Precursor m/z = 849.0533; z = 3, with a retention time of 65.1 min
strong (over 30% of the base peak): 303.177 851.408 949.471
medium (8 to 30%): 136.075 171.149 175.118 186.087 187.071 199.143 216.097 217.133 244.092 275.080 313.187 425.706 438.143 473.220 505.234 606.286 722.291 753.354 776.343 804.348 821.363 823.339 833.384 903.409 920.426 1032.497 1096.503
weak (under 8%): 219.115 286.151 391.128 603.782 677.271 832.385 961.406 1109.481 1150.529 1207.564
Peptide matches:
#1 VVNC(cam)YGQVTNADQM(ox)VPFTSDQR (99%)
Modified residues: carbamidomethylation on C4 and oxidation on M14
Molecular formula: C106H165N31O38S2
Theoretical neutral mass: 2544.1373 Da
Precursor error: +0.3 ppm
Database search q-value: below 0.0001
Source protein: Cysteine repeat modular protein A (TGRH88_069420, A0A7J6K144)
Position in protein: 542-563
Taxon: Toxoplasma gondii
Matched peaks:
175.118,y1
303.177,y2
505.234,y4
606.286,y5
753.354,y6
425.706,y7²⁺
949.471,y8
1096.503,y9
199.143,b2
313.187,b3
473.220,b4
821.363,b7
920.426,b8
286.151,y2-NH3
832.385,y7-H2O
833.384,y7-NH3
1207.564,y10-NH3
603.782,y10-H2O²⁺
804.348,b7-NH3
903.409,b8-NH3
171.149,a2
186.087,internal GQ
187.071,internal AD
216.097,internal TN
244.092,internal DQ
275.080,internal NC(cam)
391.128,internal DQM(ox)
438.143,internal NC(cam)Y
136.075,immonium Y

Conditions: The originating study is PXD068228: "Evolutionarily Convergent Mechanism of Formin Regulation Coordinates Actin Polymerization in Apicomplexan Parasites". Sample species: Toxoplasma gondii ME49. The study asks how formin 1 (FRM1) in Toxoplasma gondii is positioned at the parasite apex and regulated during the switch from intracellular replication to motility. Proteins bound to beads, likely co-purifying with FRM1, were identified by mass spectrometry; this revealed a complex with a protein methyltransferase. Recorded for this sample: strain: ME49; extract: in-gel tryptic digest. Digestion was done with trypsin. These spectra were measured on Orbitrap Eclipse.